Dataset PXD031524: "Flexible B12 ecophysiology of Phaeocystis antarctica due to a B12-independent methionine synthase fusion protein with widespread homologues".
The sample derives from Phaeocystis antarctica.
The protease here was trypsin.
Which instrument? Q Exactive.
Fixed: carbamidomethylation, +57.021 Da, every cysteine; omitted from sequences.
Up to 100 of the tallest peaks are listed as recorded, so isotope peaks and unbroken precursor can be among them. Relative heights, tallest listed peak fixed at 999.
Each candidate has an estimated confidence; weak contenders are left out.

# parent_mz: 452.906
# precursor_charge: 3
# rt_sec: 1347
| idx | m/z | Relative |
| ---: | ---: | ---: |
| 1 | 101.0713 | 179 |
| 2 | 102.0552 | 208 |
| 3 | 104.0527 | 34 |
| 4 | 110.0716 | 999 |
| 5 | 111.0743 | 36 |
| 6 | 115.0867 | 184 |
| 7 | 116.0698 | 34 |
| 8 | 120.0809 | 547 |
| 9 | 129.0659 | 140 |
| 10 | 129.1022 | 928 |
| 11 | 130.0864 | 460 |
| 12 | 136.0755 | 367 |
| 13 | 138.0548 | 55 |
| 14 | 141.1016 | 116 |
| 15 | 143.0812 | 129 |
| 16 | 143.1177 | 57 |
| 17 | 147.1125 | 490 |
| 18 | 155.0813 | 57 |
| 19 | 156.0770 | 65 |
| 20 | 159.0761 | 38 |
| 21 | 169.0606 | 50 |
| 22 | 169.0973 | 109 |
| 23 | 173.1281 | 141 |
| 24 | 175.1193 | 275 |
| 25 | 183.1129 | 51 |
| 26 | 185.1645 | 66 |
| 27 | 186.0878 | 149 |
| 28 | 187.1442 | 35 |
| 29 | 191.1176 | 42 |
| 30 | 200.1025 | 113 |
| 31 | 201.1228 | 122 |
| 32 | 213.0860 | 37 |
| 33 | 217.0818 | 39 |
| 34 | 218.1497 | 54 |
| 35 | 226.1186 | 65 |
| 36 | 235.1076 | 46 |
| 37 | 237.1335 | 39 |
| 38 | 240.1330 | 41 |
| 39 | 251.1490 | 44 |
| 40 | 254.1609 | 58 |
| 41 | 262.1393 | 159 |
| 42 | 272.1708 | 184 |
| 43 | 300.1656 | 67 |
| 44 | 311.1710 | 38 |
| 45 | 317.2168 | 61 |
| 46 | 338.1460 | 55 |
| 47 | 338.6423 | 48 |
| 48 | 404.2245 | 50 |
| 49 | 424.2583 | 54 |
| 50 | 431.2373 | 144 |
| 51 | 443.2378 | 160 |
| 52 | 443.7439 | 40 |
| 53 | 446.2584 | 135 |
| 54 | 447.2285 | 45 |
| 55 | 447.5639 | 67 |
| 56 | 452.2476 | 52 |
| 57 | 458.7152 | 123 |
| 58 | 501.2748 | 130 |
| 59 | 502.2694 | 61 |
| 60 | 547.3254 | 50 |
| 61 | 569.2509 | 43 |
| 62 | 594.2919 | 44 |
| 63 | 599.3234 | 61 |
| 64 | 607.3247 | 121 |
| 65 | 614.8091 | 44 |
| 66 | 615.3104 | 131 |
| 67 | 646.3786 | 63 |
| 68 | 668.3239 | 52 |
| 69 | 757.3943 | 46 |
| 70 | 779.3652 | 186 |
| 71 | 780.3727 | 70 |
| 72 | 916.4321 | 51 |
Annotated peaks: 147.1125 = y(1) +K; 262.1393 = y(2) +D; 594.2919 = y(5) +GQF; 779.3652 = y(7) +GQ; 916.4321 = y(8) +H; 458.7152 = y(8)^2+; 614.8091 = y(12)^2+; 129.1022 = y(1)-H2O; 130.0864 = y(1)-NH3; 169.0973 = b(2)-NH3; 240.1330 = b(3)-NH3; 120.0809 = b(3)-H2O^2+; 311.1710 = b(4)-NH3; 424.2583 = b(5)-NH3; 447.2285 = parent-NH3^3+; 200.1025 = int GAA; 101.0713 = Q immonium; 110.0716 = H immonium; 111.0743 = H immonium M+1; 447.5639 = parent-NH3^3+ M+1; 780.3727 = y(7) M+1
Shortlist:
#1 KGAALHGQGQFDK: confident, 99%
Cleavages seen: 6 of 12
Taxon: Phaeocystis antarctica
Precursor neutral mass: 1355.696 Da